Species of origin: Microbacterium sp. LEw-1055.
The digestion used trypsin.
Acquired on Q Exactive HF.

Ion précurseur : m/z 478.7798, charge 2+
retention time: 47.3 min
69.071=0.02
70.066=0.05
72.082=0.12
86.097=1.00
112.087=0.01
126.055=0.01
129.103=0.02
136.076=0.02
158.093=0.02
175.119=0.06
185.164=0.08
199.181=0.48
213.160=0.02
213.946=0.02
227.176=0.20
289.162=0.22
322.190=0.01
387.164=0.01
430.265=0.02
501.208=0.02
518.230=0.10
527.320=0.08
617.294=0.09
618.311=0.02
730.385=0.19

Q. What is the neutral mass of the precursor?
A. By the relation M = (m/z − 1.00728) × 2, M is 955.545 Da.

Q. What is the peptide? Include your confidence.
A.
1. LIIVNDGGR | 99%

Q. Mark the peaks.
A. immonium L/I (86.097); a2 (199.181); y3 (289.162); b2 (227.176); y7 (730.385); immonium V (72.082); y5 (518.230); y6 (617.294); internal IV-CO (185.164); y1 (175.119); y1-NH3 (158.093); internal IV (213.160); y5-NH3 (501.208); immonium R-NH3 (112.087); y4-NH3 (387.164)